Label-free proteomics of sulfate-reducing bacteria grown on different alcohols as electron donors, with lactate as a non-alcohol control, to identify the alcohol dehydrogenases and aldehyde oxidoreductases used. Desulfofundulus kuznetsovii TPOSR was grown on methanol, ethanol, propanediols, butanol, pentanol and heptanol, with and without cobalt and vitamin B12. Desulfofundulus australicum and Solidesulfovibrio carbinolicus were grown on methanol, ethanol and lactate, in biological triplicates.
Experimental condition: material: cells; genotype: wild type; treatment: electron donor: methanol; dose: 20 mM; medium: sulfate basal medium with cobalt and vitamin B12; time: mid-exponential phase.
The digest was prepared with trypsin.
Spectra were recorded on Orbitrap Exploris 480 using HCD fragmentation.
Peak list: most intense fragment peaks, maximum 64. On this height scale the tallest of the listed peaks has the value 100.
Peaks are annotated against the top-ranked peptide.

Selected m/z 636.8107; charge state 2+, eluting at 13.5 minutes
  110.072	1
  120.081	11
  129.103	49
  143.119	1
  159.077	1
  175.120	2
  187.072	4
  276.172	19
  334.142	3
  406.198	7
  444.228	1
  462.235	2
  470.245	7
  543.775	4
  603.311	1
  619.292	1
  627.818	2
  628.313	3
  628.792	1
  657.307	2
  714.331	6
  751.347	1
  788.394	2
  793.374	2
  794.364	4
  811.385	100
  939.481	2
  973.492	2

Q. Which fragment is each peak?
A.
| m/z | ion |
|---|---|
| 110.072 | imm H |
| 120.081 | imm F |
| 159.077 | a2 |
| 175.120 | y1 |
| 187.072 | b2 |
| 276.172 | int. FK |
| 334.142 | b3 |
| 406.198 | y9(2+) |
| 444.228 | b4-H2O |
| 462.235 | b4 |
| 470.245 | y10(2+) |
| 543.775 | y11(2+) |
| 657.307 | y7 |
| 714.331 | y8 |
| 793.374 | y9-H2O |
| 794.364 | y9-NH3 |
| 811.385 | y9 |
| 939.481 | y10 |

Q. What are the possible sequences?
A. GEFKPGGGSHSGR, almost certain, 99%

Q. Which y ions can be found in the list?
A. y1, y7, y8, y9, y10 and y11.